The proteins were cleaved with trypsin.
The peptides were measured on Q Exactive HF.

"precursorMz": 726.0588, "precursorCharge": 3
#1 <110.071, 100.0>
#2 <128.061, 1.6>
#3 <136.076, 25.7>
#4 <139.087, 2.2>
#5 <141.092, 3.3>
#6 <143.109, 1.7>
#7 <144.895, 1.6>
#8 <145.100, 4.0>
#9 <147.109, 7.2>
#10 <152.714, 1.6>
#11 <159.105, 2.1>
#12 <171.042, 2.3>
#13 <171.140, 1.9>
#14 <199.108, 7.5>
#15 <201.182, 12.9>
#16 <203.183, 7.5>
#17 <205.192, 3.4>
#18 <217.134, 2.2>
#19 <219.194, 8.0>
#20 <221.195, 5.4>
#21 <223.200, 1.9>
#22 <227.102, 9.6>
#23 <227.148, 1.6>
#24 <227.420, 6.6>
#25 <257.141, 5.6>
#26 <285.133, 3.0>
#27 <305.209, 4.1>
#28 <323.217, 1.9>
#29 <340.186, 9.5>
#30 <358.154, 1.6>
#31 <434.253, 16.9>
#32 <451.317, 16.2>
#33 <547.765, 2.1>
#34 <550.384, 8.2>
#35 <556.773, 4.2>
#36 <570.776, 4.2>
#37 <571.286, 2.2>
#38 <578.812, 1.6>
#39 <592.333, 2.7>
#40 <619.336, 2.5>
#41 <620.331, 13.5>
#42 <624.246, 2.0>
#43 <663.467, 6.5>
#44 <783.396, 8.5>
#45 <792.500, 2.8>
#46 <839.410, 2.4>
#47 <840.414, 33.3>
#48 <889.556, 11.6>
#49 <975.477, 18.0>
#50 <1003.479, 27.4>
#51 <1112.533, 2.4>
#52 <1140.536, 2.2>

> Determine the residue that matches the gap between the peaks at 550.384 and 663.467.
The distance between the peaks is 113.083, which fits the residue mass of leucine or isoleucine (L/I), 113.084.

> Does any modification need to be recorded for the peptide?
Yes; an iTRAQ 8-plex tag on the N-terminus and an iTRAQ 8-plex tag on K12.

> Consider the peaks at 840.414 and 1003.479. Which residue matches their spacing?
A gap of 163.065 fits tyrosine (Y), residue mass 163.063.

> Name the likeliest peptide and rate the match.
[iTRAQ8plex]-EWYGYHFPELVK[iTRAQ8plex]
ID confidence: confident, 99%

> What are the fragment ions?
[(110.071, "H immonium"), (136.076, "Y immonium"), (199.108, "PE-CO internal"), (227.102, "PE internal"), (257.141, "HF-CO internal"), (285.133, "HF internal"), (305.209, "tag ion"), (340.186, "PEL internal"), (434.253, "b1"), (451.317, "y1"), (550.384, "y2"), (570.776, "b6^2+"), (592.333, "a2"), (620.331, "b2"), (663.467, "y3"), (783.396, "b3"), (840.414, "b4"), (889.556, "y5"), (975.477, "a5"), (1003.479, "b5"), (1140.536, "b6")]

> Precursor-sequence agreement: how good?
The calculated m/z equals 726.0611; accordingly, the error equals -3.2 ppm.

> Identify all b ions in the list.
b1, b2, b3, b4, b5 and b6.

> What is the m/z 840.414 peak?
That peak, m/z 840.414, is b4: the first 4 residues (EWYG), charge 1+.

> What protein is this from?
Nucleolar protein 56 (NOP56, A0A452FTT6), residues 191 to 202 (other genes whose proteins hold it: 1).